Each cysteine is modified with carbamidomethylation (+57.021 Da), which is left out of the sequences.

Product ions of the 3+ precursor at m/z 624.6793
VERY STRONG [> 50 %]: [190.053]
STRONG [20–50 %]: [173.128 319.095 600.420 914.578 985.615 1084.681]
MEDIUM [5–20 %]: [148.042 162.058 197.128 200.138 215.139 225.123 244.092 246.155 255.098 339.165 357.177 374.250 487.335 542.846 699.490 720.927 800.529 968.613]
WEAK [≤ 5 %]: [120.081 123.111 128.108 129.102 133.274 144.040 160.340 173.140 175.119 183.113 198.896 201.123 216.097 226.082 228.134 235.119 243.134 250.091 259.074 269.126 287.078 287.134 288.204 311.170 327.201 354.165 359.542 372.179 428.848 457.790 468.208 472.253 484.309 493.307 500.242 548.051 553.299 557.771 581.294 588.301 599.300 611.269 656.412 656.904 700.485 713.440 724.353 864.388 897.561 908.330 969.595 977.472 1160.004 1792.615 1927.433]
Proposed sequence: [+42.0106]-M[+15.9949]ELENIVANTVLLKAR
Chance of being right: 0.99
Chemical formula: C81H142N22O26S
Calculated mass: 1871.0186 Da
Matched intensity: 80%
Cleavages seen: 14 of 15
Neutral mass: 1871.016 Da
Fragment matches:
175.12	y1
246.16	y2
374.25	y3
487.34	y4
600.42	y5
699.49	y6
800.53	y7
914.58	y8
457.79	y8++
985.62	y9
493.31	y9++
1084.68	y10
542.85	y10++
656.41	y12++
720.93	y13++
190.05	b1
319.10	b2
897.56	y8-NH3
484.31	y9-H2O++
255.10	b2-CH4SO
611.27	b5-CH4SO
724.35	b6-CH4SO
162.06	a1
173.13	internal TV-CO
183.11	internal TV-H2O
200.14	internal KA
201.12	internal TV
215.14	internal EL-CO
216.10	internal NT
225.12	internal EL-H2O
226.08	internal EN-H2O
228.13	internal NI
243.13	internal EL
244.09	internal EN
269.13	internal ANT-H2O
287.13	internal ANT
327.20	internal NIV
339.17	internal LEN-H2O
357.18	internal LEN

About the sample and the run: The biological source of the sample is Homo sapiens. Proteins were digested with trypsin. The method of fragmentation was HCD.